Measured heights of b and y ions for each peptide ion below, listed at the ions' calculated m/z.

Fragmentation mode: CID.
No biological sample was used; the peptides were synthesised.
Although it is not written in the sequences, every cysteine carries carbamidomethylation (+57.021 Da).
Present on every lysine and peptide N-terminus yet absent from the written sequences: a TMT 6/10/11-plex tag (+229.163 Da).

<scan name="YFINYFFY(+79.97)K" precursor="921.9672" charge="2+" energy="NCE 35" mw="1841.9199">
<x>376.2757 393.2336 457.2248 540.3019 595.7779 619.3054 652.3199 653.3860 725.8541 766.3738 767.4290 913.4422 930.4922 1076.5055 1077.5607 1190.5485 1224.6292 1303.6326 1450.7009 1467.6588</x>
<int>91 37 2 59 4 44 25 48 19 79 87 100 29 52 61 66 28 35 33 22</int>
<label>"y1" "b1" "y4++" "b2" "y6++" "y2" "y7++" "b3" "y8++" "y3" "b4" "y4" "b5" "y5" "b6" "y6" "b7" "y7" "y8" "b8"</label>
</scan>

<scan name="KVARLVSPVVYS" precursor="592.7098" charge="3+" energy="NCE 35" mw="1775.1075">
<x>269.1132 563.3973 564.3028 606.9133 704.9739 754.5081 836.0397</x>
<int>7 2 3 1 33 100 2</int>
<label>"y2" "b6++" "y5" "b7++" "b9++" "b10++" "b11++"</label>
</scan>

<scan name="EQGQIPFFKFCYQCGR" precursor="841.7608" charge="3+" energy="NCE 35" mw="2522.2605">
<x>359.2128 487.2714 672.3514 674.3286 767.4451 785.4355 821.3970 869.9234 920.9946 926.4655 990.3920 1002.5263 1019.0054 1066.5557 1083.0348 1175.0817 1176.6251 1738.8395</x>
<int>18 9 45 9 36 55 9 100 9 9 27 9 27 18 36 18 18 18</int>
<label>"b1" "b2" "b4" "y8++" "b9++" "b5" "y10++" "y11++" "b11++" "y12++" "y7" "b12++" "y14++" "b13++" "y15++" "b15++" "b8" "y11"</label>
</scan>

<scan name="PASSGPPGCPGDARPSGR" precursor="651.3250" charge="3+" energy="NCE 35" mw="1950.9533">
<x>286.6668 319.1725 322.1854 327.2230 379.6988 398.2601 416.2252 456.7359 485.2921 536.7513 565.2620 572.3263 613.7884 629.3456 643.3634 662.3148 690.8255 726.3984 734.3415 768.8749 777.8575 813.3761 815.4119 860.9174 880.4726 889.4281 912.4646 1040.5033 1309.6044</x>
<int>1 1 100 2 2 8 23 9 4 2 2 6 2 26 8 6 5 2 4 16 9 6 1 2 6 12 4 9 32</int>
<label>"y5++" "y3" "y6++" "b1" "y7++" "b2" "y4" "y9++" "b3" "y10++" "y11++" "y5" "y12++" "b5" "y6" "y13++" "y14++" "b6" "y15++" "b14++" "y16++" "y17++" "y8" "b16++" "b8" "b17++" "y9" "b9" "b12"</label>
</scan>

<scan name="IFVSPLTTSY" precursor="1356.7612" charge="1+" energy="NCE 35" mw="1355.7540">
<x>490.3227 589.3911 676.4232 681.3454 768.3774 773.4759 886.5599 987.6076 1014.5142 1088.6553 1175.6874</x>
<int>36 63 100 15 7 3 48 50 6 37 38</int>
<label>"b2" "b3" "b4" "y6" "y7" "b5" "b6" "b7" "y9" "b8" "b9"</label>
</scan>

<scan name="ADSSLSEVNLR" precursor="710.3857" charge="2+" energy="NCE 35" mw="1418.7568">
<x>288.2030 301.2073 402.2459 416.2343 501.3144 503.2663 560.2856 590.2983 630.3569 703.3824 717.3890 790.4144 830.4730 917.5051 919.4570 1004.5371 1018.5255 1119.5641 1132.5684 1245.6525</x>
<int>3 12 3 78 57 10 1 20 4 9 10 17 12 14 70 100 26 24 27 15</int>
<label>"y2" "b1" "y3" "b2" "y4" "b3" "y10++" "b4" "y5" "b5" "y6" "b6" "y7" "y8" "b7" "y9" "b8" "y10" "b9" "b10"</label>
</scan>

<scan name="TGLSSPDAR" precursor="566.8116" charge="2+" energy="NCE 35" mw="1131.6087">
<x>175.1190 246.1561 331.2179 458.2358 501.3234 545.2678 588.3555 632.2998 675.3875 802.4053 887.4672 958.5043</x>
<int>3 59 2 1 3 4 2 2 6 3 100 3</int>
<label>"y1" "y2" "b1" "y4" "b3" "y5" "b4" "y6" "b5" "y8" "b7" "b8"</label>
</scan>

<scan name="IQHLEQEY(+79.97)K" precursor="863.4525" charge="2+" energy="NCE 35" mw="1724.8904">
<x>343.2543 361.2315 376.2757 471.3128 489.7821 503.2282 554.3034 559.7703 608.3718 619.3054 628.2997 675.8182 692.3290 721.4558 748.3480 850.4984 876.4066 978.5570 1005.4492 1107.5996 1118.5332 1255.5922 1350.6293</x>
<int>44 3 91 70 18 4 2 7 74 99 13 23 20 100 23 97 4 49 17 71 44 71 30</int>
<label>"b1" "b4++" "y1" "b2" "b6++" "y5++" "b7++" "y6++" "b3" "y2" "y7++" "b8++" "y8++" "b4" "y3" "b5" "y4" "b6" "y5" "b7" "y6" "y7" "b8"</label>
</scan>